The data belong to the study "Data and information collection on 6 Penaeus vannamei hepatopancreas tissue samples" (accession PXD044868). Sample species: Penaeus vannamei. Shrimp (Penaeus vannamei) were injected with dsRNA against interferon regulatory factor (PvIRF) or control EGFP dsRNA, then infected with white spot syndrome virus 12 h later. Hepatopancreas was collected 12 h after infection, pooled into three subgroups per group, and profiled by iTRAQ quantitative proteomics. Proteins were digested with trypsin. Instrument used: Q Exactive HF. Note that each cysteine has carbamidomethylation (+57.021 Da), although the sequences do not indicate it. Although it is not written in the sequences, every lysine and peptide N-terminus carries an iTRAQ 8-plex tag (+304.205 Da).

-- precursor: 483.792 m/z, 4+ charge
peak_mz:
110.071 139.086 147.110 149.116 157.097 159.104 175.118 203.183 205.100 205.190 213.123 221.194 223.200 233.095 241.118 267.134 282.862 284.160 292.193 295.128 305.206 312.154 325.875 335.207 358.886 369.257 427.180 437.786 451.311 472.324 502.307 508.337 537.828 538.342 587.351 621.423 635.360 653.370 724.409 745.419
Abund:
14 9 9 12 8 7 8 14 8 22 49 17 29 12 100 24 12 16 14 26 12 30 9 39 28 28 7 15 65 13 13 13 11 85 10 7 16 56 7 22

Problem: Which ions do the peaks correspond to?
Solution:
y1: 175.12
y4: 472.32
y5: 587.35
y7: 745.42
b1²⁺: 369.26
b2²⁺: 437.79
b2³⁺: 292.19
b3²⁺: 502.31
b3³⁺: 335.21
b4²⁺: 537.83
b4³⁺: 358.89
imm. H: 110.07

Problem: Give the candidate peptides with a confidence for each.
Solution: KHEAISADILAR
Certainty: 0.99

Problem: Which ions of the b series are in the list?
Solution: b1, b2, b3 and b4.

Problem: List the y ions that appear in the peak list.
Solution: y1, y4, y5 and y7.

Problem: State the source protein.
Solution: Putative spectrin beta chain, non-erythrocytic 2 isoform X1 (C7M84_022168, A0A423U7J3), residues 286 to 297 (shared; other genes: 1).

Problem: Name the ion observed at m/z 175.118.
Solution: Peak at m/z 175.118, assigned y1: the last residue (R), charge 1+.